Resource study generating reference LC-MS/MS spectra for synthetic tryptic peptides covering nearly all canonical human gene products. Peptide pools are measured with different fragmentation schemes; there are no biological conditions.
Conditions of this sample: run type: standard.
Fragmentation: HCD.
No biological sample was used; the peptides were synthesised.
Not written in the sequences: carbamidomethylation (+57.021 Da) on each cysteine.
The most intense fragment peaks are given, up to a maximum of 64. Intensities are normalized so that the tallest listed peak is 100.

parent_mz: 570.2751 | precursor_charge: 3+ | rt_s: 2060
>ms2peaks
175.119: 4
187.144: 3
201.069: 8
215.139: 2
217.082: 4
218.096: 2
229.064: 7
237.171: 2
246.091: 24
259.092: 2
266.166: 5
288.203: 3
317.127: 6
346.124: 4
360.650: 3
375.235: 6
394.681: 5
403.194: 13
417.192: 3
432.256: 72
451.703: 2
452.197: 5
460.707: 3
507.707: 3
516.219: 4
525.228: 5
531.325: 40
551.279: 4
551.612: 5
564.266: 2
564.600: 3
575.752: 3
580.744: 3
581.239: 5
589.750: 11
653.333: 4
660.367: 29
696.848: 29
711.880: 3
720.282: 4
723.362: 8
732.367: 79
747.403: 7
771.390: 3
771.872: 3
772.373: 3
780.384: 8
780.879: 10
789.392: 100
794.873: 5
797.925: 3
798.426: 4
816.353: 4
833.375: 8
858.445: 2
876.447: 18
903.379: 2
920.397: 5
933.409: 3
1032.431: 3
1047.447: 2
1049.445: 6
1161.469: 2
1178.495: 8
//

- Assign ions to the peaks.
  {"175.12": "y1", "288.20": "y2", "375.24": "y3", "432.26": "y4", "531.33": "y5", "266.17": "y5^2", "660.37": "y6", "876.45": "y8", "653.33": "y11^2", "696.85": "y12^2", "732.37": "y13^2", "789.39": "y14^2", "246.09": "b2", "317.13": "b3", "360.65": "b6^2", "833.38": "b7", "417.19": "b7^2", "460.71": "b8^2", "1049.45": "b9", "525.23": "b9^2", "1178.50": "b10", "589.75": "b10^2", "723.36": "y13-H2O^2", "780.38": "y14-H2O^2", "780.88": "y14-NH3^2", "229.06": "b2-NH3", "816.35": "b7-NH3", "903.38": "b8-NH3", "451.70": "b8-H2O^2", "452.20": "b8-NH3^2", "1032.43": "b9-NH3", "516.22": "b9-H2O^2", "1161.47": "b10-NH3", "580.74": "b10-H2O^2", "581.24": "b10-NH3^2", "218.10": "a2", "564.27": "precursor-H2O^3", "564.60": "precursor-NH3^3", "217.08": "SE internal", "259.09": "EE internal", "346.12": "SEE internal"}

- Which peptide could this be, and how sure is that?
  #1 MNASRCLSEEVGSLR 99%

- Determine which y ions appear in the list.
  y1, y2, y3, y4, y5, y6, y8, y11, y12, y13 and y14.

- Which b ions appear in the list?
  b2, b3, b6, b7, b8, b9 and b10.

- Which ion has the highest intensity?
  The peak at m/z 789.392 comes from y14^2, that is, the last 14 residues (NASRCLSEEVGSLR), charge 2+.